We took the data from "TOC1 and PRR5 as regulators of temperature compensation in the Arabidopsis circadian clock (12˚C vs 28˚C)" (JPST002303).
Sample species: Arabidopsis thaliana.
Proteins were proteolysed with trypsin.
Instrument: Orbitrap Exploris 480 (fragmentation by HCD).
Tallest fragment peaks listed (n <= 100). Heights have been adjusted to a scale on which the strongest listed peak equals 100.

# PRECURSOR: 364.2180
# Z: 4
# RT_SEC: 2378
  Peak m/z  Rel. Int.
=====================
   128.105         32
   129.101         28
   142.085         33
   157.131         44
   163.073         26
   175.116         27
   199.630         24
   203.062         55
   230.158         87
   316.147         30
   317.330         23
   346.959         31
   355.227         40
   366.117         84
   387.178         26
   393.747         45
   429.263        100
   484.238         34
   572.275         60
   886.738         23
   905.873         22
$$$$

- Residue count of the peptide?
  13 residues in total.

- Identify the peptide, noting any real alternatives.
  LSDAPLAIVDKRR [secure]

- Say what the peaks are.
  175.12 is y1 | 230.16 is y3(2+) | 316.15 is b3 | 387.18 is b4 | 393.75 is y6(2+) | 429.26 is y7(2+) | 484.24 is b5

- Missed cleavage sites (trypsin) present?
  The sequence shows 2: after K11 and R12.

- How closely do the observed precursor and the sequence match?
  The theoretical m/z is 364.2176, which gives an error of +1.1 ppm.